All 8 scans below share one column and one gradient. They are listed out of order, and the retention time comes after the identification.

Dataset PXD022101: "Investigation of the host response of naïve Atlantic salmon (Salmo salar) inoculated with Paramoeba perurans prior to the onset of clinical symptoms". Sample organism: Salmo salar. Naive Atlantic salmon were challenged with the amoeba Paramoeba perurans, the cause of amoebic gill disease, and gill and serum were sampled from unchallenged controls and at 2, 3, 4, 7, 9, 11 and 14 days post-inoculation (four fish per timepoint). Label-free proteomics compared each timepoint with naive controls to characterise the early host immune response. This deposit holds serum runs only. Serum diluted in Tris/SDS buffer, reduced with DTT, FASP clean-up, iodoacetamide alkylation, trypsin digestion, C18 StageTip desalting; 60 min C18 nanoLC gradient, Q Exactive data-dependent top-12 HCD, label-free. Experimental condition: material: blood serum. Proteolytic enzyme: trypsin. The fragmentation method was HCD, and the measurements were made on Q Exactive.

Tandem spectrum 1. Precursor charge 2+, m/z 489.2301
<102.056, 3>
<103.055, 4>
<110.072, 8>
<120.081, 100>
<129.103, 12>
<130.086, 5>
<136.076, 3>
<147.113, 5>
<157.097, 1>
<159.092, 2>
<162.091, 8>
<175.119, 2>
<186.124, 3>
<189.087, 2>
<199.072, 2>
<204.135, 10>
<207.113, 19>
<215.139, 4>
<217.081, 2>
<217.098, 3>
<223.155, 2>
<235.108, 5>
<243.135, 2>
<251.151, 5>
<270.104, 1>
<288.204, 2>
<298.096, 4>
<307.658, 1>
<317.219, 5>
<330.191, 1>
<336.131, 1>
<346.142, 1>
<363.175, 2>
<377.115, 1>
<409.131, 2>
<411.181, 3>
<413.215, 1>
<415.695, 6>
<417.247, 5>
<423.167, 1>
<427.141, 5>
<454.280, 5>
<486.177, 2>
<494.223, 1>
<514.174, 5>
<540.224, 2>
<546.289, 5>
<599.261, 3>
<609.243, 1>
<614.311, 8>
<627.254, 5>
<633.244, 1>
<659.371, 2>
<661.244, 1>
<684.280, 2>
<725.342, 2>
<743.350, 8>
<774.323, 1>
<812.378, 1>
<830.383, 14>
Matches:
- FSEC[Carbamidomethyl]HLGK (0.99)
Interpreted peaks:
<102.056, 3> <imm(E)>
<103.055, 4> <n/a>
<110.072, 8> <imm(H)>
<120.081, 100> <imm(F)>
<129.103, 12> <y1-H2O>
<130.086, 5> <y1-NH3>
<136.076, 3> <n/a>
<147.113, 5> <y1>
<157.097, 1> <n/a>
<159.092, 2> <n/a>
<162.091, 8> <n/a>
<175.119, 2> <n/a>
<186.124, 3> <y2-H2O>
<189.087, 2> <internal SE-CO>
<199.072, 2> <internal SE-H2O>
<204.135, 10> <y2>
<207.113, 19> <a2>
<215.139, 4> <n/a>
<217.081, 2> <internal SE>
<217.098, 3> <b2-H2O>
<223.155, 2> <internal HL-CO>
<235.108, 5> <b2>
<243.135, 2> <n/a>
<251.151, 5> <internal HL>
<270.104, 1> <internal C[Carbamidomethyl]H-CO>
<288.204, 2> <n/a>
<298.096, 4> <internal C[Carbamidomethyl]H>
<307.658, 1> <y5²⁺>
<317.219, 5> <y3>
<330.191, 1> <n/a>
<336.131, 1> <n/a>
<346.142, 1> <b3-H2O>
<363.175, 2> <y6-H2O²⁺>
<377.115, 1> <internal SEC[Carbamidomethyl]>
<409.131, 2> <internal EC[Carbamidomethyl]H-H2O>
<411.181, 3> <internal C[Carbamidomethyl]HL>
<413.215, 1> <n/a>
<415.695, 6> <y7²⁺>
<417.247, 5> <n/a>
<423.167, 1> <n/a>
<427.141, 5> <internal EC[Carbamidomethyl]H>
<454.280, 5> <y4>
<486.177, 2> <n/a>
<494.223, 1> <n/a>
<514.174, 5> <internal SEC[Carbamidomethyl]H>
<540.224, 2> <internal EC[Carbamidomethyl]HL>
<546.289, 5> <n/a>
<599.261, 3> <n/a>
<609.243, 1> <n/a>
<614.311, 8> <y5>
<627.254, 5> <n/a>
<633.244, 1> <a5>
<659.371, 2> <n/a>
<661.244, 1> <b5>
<684.280, 2> <n/a>
<725.342, 2> <y6-H2O>
<743.350, 8> <y6>
<774.323, 1> <b6>
<812.378, 1> <y7-H2O>
<830.383, 14> <y7>
Retention time: 13.4 min

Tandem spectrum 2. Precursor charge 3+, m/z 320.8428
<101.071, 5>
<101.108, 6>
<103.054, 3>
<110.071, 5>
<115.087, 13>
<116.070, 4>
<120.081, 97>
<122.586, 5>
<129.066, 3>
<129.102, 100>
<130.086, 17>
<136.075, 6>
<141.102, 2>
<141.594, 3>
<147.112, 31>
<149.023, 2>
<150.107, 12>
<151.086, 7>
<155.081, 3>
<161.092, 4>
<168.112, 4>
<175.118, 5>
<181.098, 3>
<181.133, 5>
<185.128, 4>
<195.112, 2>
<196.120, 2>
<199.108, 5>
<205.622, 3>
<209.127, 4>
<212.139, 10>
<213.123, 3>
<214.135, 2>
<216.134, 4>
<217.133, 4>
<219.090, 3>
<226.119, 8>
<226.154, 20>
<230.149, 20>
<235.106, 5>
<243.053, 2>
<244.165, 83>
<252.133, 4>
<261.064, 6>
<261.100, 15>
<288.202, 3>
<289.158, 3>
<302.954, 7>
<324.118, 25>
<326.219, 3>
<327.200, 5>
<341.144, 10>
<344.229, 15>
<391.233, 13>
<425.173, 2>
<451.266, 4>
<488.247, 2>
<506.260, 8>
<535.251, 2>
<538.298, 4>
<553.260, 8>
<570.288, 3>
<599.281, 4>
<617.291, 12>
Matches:
- KTPQDFPK (0.99)
Interpreted peaks:
<101.071, 5> <imm(Q)>
<101.108, 6> <a1>
<103.054, 3> <n/a>
<110.071, 5> <n/a>
<115.087, 13> <n/a>
<116.070, 4> <n/a>
<120.081, 97> <imm(F)>
<122.586, 5> <y2²⁺>
<129.066, 3> <n/a>
<129.102, 100> <y1-H2O>
<130.086, 17> <y1-NH3>
<136.075, 6> <n/a>
<141.102, 2> <n/a>
<141.594, 3> <n/a>
<147.112, 31> <y1>
<149.023, 2> <n/a>
<150.107, 12> <n/a>
<151.086, 7> <n/a>
<155.081, 3> <n/a>
<161.092, 4> <n/a>
<168.112, 4> <n/a>
<175.118, 5> <n/a>
<181.098, 3> <internal TP-H2O>
<181.133, 5> <n/a>
<185.128, 4> <n/a>
<195.112, 2> <n/a>
<196.120, 2> <y3²⁺>
<199.108, 5> <internal TP>
<205.622, 3> <n/a>
<209.127, 4> <n/a>
<212.139, 10> <b2-H2O>
<213.123, 3> <b2-NH3>
<214.135, 2> <n/a>
<216.134, 4> <n/a>
<217.133, 4> <n/a>
<219.090, 3> <n/a>
<226.119, 8> <internal PQ>
<226.154, 20> <y2-H2O>
<230.149, 20> <b2>
<235.106, 5> <n/a>
<243.053, 2> <n/a>
<244.165, 83> <y2>
<252.133, 4> <n/a>
<261.064, 6> <n/a>
<261.100, 15> <n/a>
<288.202, 3> <n/a>
<289.158, 3> <n/a>
<302.954, 7> <n/a>
<324.118, 25> <n/a>
<326.219, 3> <n/a>
<327.200, 5> <b3>
<341.144, 10> <internal PQD>
<344.229, 15> <n/a>
<391.233, 13> <y3>
<425.173, 2> <n/a>
<451.266, 4> <n/a>
<488.247, 2> <y4-H2O>
<506.260, 8> <y4>
<535.251, 2> <n/a>
<538.298, 4> <n/a>
<553.260, 8> <b5-NH3>
<570.288, 3> <b5>
<599.281, 4> <n/a>
<617.291, 12> <y5-NH3>
Retention time: 12.2 min

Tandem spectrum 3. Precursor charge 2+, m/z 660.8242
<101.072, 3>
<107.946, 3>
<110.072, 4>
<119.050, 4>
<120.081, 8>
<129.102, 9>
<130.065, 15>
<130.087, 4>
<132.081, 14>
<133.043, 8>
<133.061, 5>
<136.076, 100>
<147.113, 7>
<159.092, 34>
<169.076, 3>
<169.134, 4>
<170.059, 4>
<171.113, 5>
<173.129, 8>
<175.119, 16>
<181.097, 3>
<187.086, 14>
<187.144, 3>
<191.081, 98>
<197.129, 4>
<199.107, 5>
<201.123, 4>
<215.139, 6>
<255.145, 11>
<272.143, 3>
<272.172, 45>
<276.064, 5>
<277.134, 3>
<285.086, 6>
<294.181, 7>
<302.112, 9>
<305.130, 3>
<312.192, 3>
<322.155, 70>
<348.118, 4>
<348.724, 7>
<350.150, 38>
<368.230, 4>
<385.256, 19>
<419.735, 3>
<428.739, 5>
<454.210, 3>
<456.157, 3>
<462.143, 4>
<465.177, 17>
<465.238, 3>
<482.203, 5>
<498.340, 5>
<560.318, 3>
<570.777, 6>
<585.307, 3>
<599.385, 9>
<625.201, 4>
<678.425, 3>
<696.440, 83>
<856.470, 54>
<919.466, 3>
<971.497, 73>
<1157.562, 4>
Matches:
- YWDC[Carbamidomethyl]PTIIPR (0.99)
Interpreted peaks:
<101.072, 3> <n/a>
<107.946, 3> <n/a>
<110.072, 4> <n/a>
<119.050, 4> <n/a>
<120.081, 8> <n/a>
<129.102, 9> <n/a>
<130.065, 15> <n/a>
<130.087, 4> <n/a>
<132.081, 14> <n/a>
<133.043, 8> <imm(C(cam))>
<133.061, 5> <n/a>
<136.076, 100> <imm(Y)>
<147.113, 7> <n/a>
<159.092, 34> <imm(W)>
<169.076, 3> <n/a>
<169.134, 4> <n/a>
<170.059, 4> <n/a>
<171.113, 5> <internal PT-CO>
<173.129, 8> <n/a>
<175.119, 16> <y1>
<181.097, 3> <internal PT-H2O>
<187.086, 14> <n/a>
<187.144, 3> <internal TI-CO>
<191.081, 98> <n/a>
<197.129, 4> <internal TI-H2O>
<199.107, 5> <internal PT>
<201.123, 4> <n/a>
<215.139, 6> <internal TI>
<255.145, 11> <y2-NH3>
<272.143, 3> <n/a>
<272.172, 45> <y2>
<276.064, 5> <internal DC[Carbamidomethyl]>
<277.134, 3> <n/a>
<285.086, 6> <n/a>
<294.181, 7> <internal PTI-H2O>
<302.112, 9> <internal WD>
<305.130, 3> <n/a>
<312.192, 3> <internal PTI>
<322.155, 70> <a2>
<348.118, 4> <n/a>
<348.724, 7> <y6²⁺>
<350.150, 38> <b2>
<368.230, 4> <y3-NH3>
<385.256, 19> <y3>
<419.735, 3> <y7-H2O²⁺>
<428.739, 5> <y7²⁺>
<454.210, 3> <n/a>
<456.157, 3> <n/a>
<462.143, 4> <internal WDC[Carbamidomethyl]>
<465.177, 17> <b3>
<465.238, 3> <n/a>
<482.203, 5> <n/a>
<498.340, 5> <y4>
<560.318, 3> <n/a>
<570.777, 6> <y9-NH3²⁺>
<585.307, 3> <n/a>
<599.385, 9> <y5>
<625.201, 4> <b4>
<678.425, 3> <y6-H2O>
<696.440, 83> <y6>
<856.470, 54> <y7>
<919.466, 3> <n/a>
<971.497, 73> <y8>
<1157.562, 4> <n/a>
Retention time: 37.4 min

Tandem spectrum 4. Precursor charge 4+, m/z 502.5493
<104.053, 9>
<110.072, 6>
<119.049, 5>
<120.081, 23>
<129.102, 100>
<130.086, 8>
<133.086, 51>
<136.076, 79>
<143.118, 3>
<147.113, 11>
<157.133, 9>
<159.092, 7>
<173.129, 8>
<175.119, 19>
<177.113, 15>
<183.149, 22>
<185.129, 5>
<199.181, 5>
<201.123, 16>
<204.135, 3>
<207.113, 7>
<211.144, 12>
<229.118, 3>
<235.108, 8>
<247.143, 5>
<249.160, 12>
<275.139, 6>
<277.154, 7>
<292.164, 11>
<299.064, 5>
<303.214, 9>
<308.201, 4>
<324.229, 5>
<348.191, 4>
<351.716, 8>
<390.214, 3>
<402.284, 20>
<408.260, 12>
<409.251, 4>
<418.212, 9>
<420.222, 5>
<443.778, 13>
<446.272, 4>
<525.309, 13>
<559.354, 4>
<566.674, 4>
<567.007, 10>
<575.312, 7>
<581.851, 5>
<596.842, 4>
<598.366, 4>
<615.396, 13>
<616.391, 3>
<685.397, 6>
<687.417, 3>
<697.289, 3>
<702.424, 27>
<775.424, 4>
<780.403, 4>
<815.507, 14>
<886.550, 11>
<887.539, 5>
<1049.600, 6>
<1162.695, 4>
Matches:
- YKQSKPILYALSNVVKR (0.98)
Interpreted peaks:
<104.053, 9> <n/a>
<110.072, 6> <n/a>
<119.049, 5> <n/a>
<120.081, 23> <n/a>
<129.102, 100> <n/a>
<130.086, 8> <n/a>
<133.086, 51> <n/a>
<136.076, 79> <imm(Y)>
<143.118, 3> <n/a>
<147.113, 11> <n/a>
<157.133, 9> <n/a>
<159.092, 7> <n/a>
<173.129, 8> <n/a>
<175.119, 19> <y1>
<177.113, 15> <n/a>
<183.149, 22> <n/a>
<185.129, 5> <n/a>
<199.181, 5> <n/a>
<201.123, 16> <n/a>
<204.135, 3> <n/a>
<207.113, 7> <n/a>
<211.144, 12> <n/a>
<229.118, 3> <n/a>
<235.108, 8> <n/a>
<247.143, 5> <n/a>
<249.160, 12> <n/a>
<275.139, 6> <b2-NH3>
<277.154, 7> <n/a>
<292.164, 11> <b2>
<299.064, 5> <n/a>
<303.214, 9> <y2>
<308.201, 4> <y5²⁺>
<324.229, 5> <internal PIL>
<348.191, 4> <internal LYA>
<351.716, 8> <y6²⁺>
<390.214, 3> <n/a>
<402.284, 20> <y3>
<408.260, 12> <y7²⁺>
<409.251, 4> <n/a>
<418.212, 9> <n/a>
<420.222, 5> <b3>
<443.778, 13> <y8²⁺>
<446.272, 4> <n/a>
<525.309, 13> <y9²⁺>
<559.354, 4> <n/a>
<566.674, 4> <n/a>
<567.007, 10> <n/a>
<575.312, 7> <n/a>
<581.851, 5> <y10²⁺>
<596.842, 4> <b10²⁺>
<598.366, 4> <y5-NH3>
<615.396, 13> <y5>
<616.391, 3> <n/a>
<685.397, 6> <y6-NH3>
<687.417, 3> <n/a>
<697.289, 3> <n/a>
<702.424, 27> <y6>
<775.424, 4> <n/a>
<780.403, 4> <n/a>
<815.507, 14> <y7>
<886.550, 11> <y8>
<887.539, 5> <n/a>
<1049.600, 6> <y9>
<1162.695, 4> <y10>
Retention time: 31.9 min

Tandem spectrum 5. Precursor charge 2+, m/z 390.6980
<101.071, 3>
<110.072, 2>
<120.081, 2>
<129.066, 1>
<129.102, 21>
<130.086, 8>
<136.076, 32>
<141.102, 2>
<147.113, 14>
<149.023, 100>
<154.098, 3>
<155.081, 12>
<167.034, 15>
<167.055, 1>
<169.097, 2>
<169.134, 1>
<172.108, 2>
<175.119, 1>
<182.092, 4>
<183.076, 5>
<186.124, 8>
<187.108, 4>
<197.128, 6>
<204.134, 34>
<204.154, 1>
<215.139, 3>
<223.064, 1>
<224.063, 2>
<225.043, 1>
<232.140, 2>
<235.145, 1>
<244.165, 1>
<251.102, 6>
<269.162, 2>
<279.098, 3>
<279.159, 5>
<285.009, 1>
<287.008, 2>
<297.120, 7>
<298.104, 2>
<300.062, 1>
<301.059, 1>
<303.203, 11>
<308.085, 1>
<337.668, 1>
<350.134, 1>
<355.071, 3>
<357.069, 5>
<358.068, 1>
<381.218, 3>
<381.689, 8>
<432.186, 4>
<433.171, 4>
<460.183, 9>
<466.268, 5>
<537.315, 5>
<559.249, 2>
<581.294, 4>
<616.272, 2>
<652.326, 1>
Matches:
- QADYVGK (0.99)
Interpreted peaks:
<101.071, 3> <a1>
<110.072, 2> <n/a>
<120.081, 2> <n/a>
<129.066, 1> <n/a>
<129.102, 21> <y1-H2O>
<130.086, 8> <y1-NH3>
<136.076, 32> <imm(Y)>
<141.102, 2> <n/a>
<147.113, 14> <y1>
<149.023, 100> <n/a>
<154.098, 3> <n/a>
<155.081, 12> <n/a>
<167.034, 15> <n/a>
<167.055, 1> <n/a>
<169.097, 2> <n/a>
<169.134, 1> <n/a>
<172.108, 2> <a2>
<175.119, 1> <n/a>
<182.092, 4> <b2-H2O>
<183.076, 5> <b2-NH3>
<186.124, 8> <y2-H2O>
<187.108, 4> <y2-NH3>
<197.128, 6> <n/a>
<204.134, 34> <y2>
<204.154, 1> <n/a>
<215.139, 3> <n/a>
<223.064, 1> <n/a>
<224.063, 2> <n/a>
<225.043, 1> <n/a>
<232.140, 2> <n/a>
<235.145, 1> <n/a>
<244.165, 1> <n/a>
<251.102, 6> <n/a>
<269.162, 2> <n/a>
<279.098, 3> <n/a>
<279.159, 5> <n/a>
<285.009, 1> <n/a>
<287.008, 2> <n/a>
<297.120, 7> <b3-H2O>
<298.104, 2> <b3-NH3>
<300.062, 1> <n/a>
<301.059, 1> <n/a>
<303.203, 11> <y3>
<308.085, 1> <n/a>
<337.668, 1> <n/a>
<350.134, 1> <internal ADY>
<355.071, 3> <n/a>
<357.069, 5> <n/a>
<358.068, 1> <n/a>
<381.218, 3> <n/a>
<381.689, 8> <parent-H2O²⁺>
<432.186, 4> <n/a>
<433.171, 4> <n/a>
<460.183, 9> <b4-H2O>
<466.268, 5> <y4>
<537.315, 5> <n/a>
<559.249, 2> <b5-H2O>
<581.294, 4> <y5>
<616.272, 2> <b6-H2O>
<652.326, 1> <y6>
Retention time: 8.9 min

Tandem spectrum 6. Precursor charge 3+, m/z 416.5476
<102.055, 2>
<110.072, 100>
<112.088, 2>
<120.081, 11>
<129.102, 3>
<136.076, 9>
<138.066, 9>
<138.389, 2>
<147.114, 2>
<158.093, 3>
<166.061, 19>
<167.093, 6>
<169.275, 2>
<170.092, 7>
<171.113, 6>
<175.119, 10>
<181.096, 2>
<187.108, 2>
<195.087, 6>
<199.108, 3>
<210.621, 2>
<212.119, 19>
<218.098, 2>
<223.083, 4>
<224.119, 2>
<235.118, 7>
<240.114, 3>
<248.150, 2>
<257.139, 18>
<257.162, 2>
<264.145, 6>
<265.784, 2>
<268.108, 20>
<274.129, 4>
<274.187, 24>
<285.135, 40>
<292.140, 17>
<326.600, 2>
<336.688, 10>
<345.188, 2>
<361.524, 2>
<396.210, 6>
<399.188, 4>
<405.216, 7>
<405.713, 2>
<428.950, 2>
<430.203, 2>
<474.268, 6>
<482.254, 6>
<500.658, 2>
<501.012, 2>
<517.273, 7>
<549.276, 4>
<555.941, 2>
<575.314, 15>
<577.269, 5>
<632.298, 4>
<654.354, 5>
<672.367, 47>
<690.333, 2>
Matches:
- FHPGHPTAEVR (0.99)
Interpreted peaks:
<102.055, 2> <imm(E)>
<110.072, 100> <imm(H)>
<112.088, 2> <imm(R-NH3)>
<120.081, 11> <imm(F)>
<129.102, 3> <n/a>
<136.076, 9> <n/a>
<138.066, 9> <n/a>
<138.389, 2> <n/a>
<147.114, 2> <n/a>
<158.093, 3> <y1-NH3>
<166.061, 19> <n/a>
<167.093, 6> <internal GH-CO>
<169.275, 2> <n/a>
<170.092, 7> <n/a>
<171.113, 6> <internal PT-CO>
<175.119, 10> <y1>
<181.096, 2> <internal PT-H2O>
<187.108, 2> <n/a>
<195.087, 6> <internal GH>
<199.108, 3> <internal PT>
<210.621, 2> <n/a>
<212.119, 19> <n/a>
<218.098, 2> <n/a>
<223.083, 4> <n/a>
<224.119, 2> <n/a>
<235.118, 7> <internal HP>
<240.114, 3> <n/a>
<248.150, 2> <n/a>
<257.139, 18> <a2>
<257.162, 2> <y2-NH3>
<264.145, 6> <n/a>
<265.784, 2> <n/a>
<268.108, 20> <n/a>
<274.129, 4> <n/a>
<274.187, 24> <y2>
<285.135, 40> <b2>
<292.140, 17> <internal HPG>
<326.600, 2> <n/a>
<336.688, 10> <y6²⁺>
<345.188, 2> <n/a>
<361.524, 2> <n/a>
<396.210, 6> <y7-H2O²⁺>
<399.188, 4> <internal PTAE>
<405.216, 7> <y7²⁺>
<405.713, 2> <n/a>
<428.950, 2> <n/a>
<430.203, 2> <n/a>
<474.268, 6> <y4>
<482.254, 6> <y9²⁺>
<500.658, 2> <n/a>
<501.012, 2> <n/a>
<517.273, 7> <n/a>
<549.276, 4> <n/a>
<555.941, 2> <n/a>
<575.314, 15> <y5>
<577.269, 5> <n/a>
<632.298, 4> <n/a>
<654.354, 5> <y6-H2O>
<672.367, 47> <y6>
<690.333, 2> <n/a>
Retention time: 12.0 min

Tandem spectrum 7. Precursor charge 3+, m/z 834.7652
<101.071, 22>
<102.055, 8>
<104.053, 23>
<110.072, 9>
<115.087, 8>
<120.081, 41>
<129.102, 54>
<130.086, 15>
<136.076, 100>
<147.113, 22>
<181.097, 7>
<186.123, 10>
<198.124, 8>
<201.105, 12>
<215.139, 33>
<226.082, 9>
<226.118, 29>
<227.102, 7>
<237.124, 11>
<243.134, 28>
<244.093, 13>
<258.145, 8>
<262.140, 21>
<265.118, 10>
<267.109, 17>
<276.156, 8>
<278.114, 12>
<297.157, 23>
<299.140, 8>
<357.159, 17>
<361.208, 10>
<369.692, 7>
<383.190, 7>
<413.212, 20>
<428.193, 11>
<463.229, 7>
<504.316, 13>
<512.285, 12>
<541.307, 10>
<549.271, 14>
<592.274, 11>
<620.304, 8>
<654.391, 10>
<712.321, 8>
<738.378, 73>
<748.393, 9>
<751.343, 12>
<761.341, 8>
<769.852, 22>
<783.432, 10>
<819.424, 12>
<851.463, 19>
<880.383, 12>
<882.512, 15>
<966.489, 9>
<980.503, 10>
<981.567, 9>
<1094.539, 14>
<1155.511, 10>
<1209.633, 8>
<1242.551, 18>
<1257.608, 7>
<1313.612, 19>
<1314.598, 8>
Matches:
- GKGQGILEVVTYYNELPEVHEK (0.99)
Interpreted peaks:
<101.071, 22> <imm(Q)>
<102.055, 8> <imm(E)>
<104.053, 23> <n/a>
<110.072, 9> <imm(H)>
<115.087, 8> <n/a>
<120.081, 41> <n/a>
<129.102, 54> <y1-H2O>
<130.086, 15> <y1-NH3>
<136.076, 100> <imm(Y)>
<147.113, 22> <y1>
<181.097, 7> <n/a>
<186.123, 10> <b2>
<198.124, 8> <n/a>
<201.105, 12> <n/a>
<215.139, 33> <internal LE-CO>
<226.082, 9> <internal NE-H2O>
<226.118, 29> <b3-NH3>
<227.102, 7> <internal PE>
<237.124, 11> <internal TY-CO>
<243.134, 28> <internal LE>
<244.093, 13> <internal NE>
<258.145, 8> <y2-H2O>
<262.140, 21> <n/a>
<265.118, 10> <internal TY>
<267.109, 17> <internal HE>
<276.156, 8> <y2>
<278.114, 12> <internal YN>
<297.157, 23> <n/a>
<299.140, 8> <n/a>
<357.159, 17> <n/a>
<361.208, 10> <n/a>
<369.692, 7> <y6²⁺>
<383.190, 7> <n/a>
<413.212, 20> <y3>
<428.193, 11> <n/a>
<463.229, 7> <internal PEVH>
<504.316, 13> <n/a>
<512.285, 12> <y4>
<541.307, 10> <b6>
<549.271, 14> <n/a>
<592.274, 11> <internal PEVHE>
<620.304, 8> <y10-H2O²⁺>
<654.391, 10> <b7>
<712.321, 8> <n/a>
<738.378, 73> <y6>
<748.393, 9> <n/a>
<751.343, 12> <n/a>
<761.341, 8> <n/a>
<769.852, 22> <n/a>
<783.432, 10> <b8>
<819.424, 12> <n/a>
<851.463, 19> <y7>
<880.383, 12> <n/a>
<882.512, 15> <b9>
<966.489, 9> <n/a>
<980.503, 10> <y8>
<981.567, 9> <b10>
<1094.539, 14> <y9>
<1155.511, 10> <n/a>
<1209.633, 8> <n/a>
<1242.551, 18> <n/a>
<1257.608, 7> <y10>
<1313.612, 19> <n/a>
<1314.598, 8> <n/a>
Likely interfering peptide: MPQASFQEMAGMVDK/2 at m/z 835.37, with y2 262.140, b3 357.159, y3 361.208, b4 428.193, y5 549.271, y7 751.343, y8 880.383, y10 1155.511, y11 1242.551
Retention time: 43.9 min

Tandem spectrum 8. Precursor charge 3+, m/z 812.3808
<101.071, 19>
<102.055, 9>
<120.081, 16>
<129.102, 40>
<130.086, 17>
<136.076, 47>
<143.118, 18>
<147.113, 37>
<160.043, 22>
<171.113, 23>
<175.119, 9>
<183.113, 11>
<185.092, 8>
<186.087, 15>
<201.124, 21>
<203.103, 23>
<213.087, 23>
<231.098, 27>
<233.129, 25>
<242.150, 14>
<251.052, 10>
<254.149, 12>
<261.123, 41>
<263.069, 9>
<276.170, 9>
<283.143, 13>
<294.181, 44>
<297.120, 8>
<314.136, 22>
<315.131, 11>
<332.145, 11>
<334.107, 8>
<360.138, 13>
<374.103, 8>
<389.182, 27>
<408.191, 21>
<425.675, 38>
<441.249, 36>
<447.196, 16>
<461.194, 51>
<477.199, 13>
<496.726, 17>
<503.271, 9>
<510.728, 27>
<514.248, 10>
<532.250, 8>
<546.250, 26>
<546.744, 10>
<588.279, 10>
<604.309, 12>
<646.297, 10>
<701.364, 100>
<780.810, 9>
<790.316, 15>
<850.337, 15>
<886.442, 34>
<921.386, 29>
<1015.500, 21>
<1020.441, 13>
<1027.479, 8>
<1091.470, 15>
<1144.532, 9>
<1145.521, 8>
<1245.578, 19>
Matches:
- C[Carbamidomethyl]KGLEM[Oxidation]DAVAVTEEGQPYFFK (0.99)
Interpreted peaks:
<101.071, 19> <imm(Q)>
<102.055, 9> <imm(E)>
<120.081, 16> <imm(F)>
<129.102, 40> <y1-H2O>
<130.086, 17> <y1-NH3>
<136.076, 47> <imm(Y)>
<143.118, 18> <internal GL-CO>
<147.113, 37> <y1>
<160.043, 22> <n/a>
<171.113, 23> <internal GL>
<175.119, 9> <n/a>
<183.113, 11> <internal VT-H2O>
<185.092, 8> <n/a>
<186.087, 15> <internal GQ>
<201.124, 21> <internal VT>
<203.103, 23> <internal TE-CO>
<213.087, 23> <internal TE-H2O>
<231.098, 27> <internal TE>
<233.129, 25> <internal PY-CO>
<242.150, 14> <internal AVA>
<251.052, 10> <n/a>
<254.149, 12> <n/a>
<261.123, 41> <internal PY>
<263.069, 9> <internal M[Oxidation]D>
<276.170, 9> <y2-H2O>
<283.143, 13> <n/a>
<294.181, 44> <y2>
<297.120, 8> <internal EGQ-H2O>
<314.136, 22> <n/a>
<315.131, 11> <internal EGQ>
<332.145, 11> <n/a>
<334.107, 8> <internal M[Oxidation]DA>
<360.138, 13> <internal TEE>
<374.103, 8> <n/a>
<389.182, 27> <internal QPY>
<408.191, 21> <internal PYF>
<425.675, 38> <b7²⁺>
<441.249, 36> <y3>
<447.196, 16> <n/a>
<461.194, 51> <b8²⁺>
<477.199, 13> <n/a>
<496.726, 17> <n/a>
<503.271, 9> <n/a>
<510.728, 27> <b9²⁺>
<514.248, 10> <n/a>
<532.250, 8> <n/a>
<546.250, 26> <b10²⁺>
<546.744, 10> <n/a>
<588.279, 10> <b5>
<604.309, 12> <y4>
<646.297, 10> <b12²⁺>
<701.364, 100> <y5>
<780.810, 9> <n/a>
<790.316, 15> <n/a>
<850.337, 15> <b7>
<886.442, 34> <y7>
<921.386, 29> <b8>
<1015.500, 21> <y8>
<1020.441, 13> <b9>
<1027.479, 8> <n/a>
<1091.470, 15> <b10>
<1144.532, 9> <y9>
<1145.521, 8> <n/a>
<1245.578, 19> <y10>
Retention time: 40.6 min